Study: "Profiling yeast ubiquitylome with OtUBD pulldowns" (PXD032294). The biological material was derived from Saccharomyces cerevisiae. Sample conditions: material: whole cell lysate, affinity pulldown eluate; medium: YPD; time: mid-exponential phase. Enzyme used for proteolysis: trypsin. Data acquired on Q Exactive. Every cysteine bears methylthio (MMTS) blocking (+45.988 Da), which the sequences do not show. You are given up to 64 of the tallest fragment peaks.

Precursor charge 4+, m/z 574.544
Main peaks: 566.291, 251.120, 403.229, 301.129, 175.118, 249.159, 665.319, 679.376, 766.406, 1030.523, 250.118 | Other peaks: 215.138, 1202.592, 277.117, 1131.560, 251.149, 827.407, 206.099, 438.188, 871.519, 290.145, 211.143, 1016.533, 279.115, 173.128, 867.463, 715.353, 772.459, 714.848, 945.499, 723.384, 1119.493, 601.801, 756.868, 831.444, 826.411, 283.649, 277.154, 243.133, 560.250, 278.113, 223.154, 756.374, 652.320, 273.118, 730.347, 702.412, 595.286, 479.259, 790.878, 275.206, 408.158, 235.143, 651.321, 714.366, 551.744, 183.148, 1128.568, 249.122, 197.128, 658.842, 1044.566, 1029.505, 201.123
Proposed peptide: YHHLTDQHSPLVTSIYIDR
How sure: 0.99
Also possible: none found
Modified residues: none
Chemical formula: C103H155N29O31
Monoisotopic mass: 2294.1444 Da
Bond coverage: 12 of 18
Source protein: Pro-apoptotic serine protease NMA111 (NMA111, P53920)
Taxon: Saccharomyces cerevisiae
Matched peaks: internal VT-CO at 173.13; y1 at 175.12; internal PL-CO at 183.15; internal LT-H2O at 197.13; internal VT at 201.12; internal PL at 211.14; internal LT at 215.14; internal HL-CO at 223.15; internal IY-CO at 249.16; internal HL at 251.15; y2-NH3 at 273.12; internal IY at 277.15; y4++ at 283.65; y2 at 290.15; b2 at 301.13; y3 at 403.23; b3 at 438.19; b9++ at 560.25; y4 at 566.29; b5 at 652.32; b11++ at 665.32; y5 at 679.38; b12++ at 714.85; b12++ isotope at 715.35; b13-H2O++ at 756.37; b13-NH3++ at 756.87; y6 at 766.41; y7 at 867.46; b9 at 1119.49
Probable second peptide in the scan: MFEIADANEENALKK/3 at m/z 574.95, with y2 at 275.21; b2 at 279.12; b3 at 408.16; y6 at 702.41; y8 at 945.50; y9 at 1016.53; y10 at 1131.56; y11 at 1202.59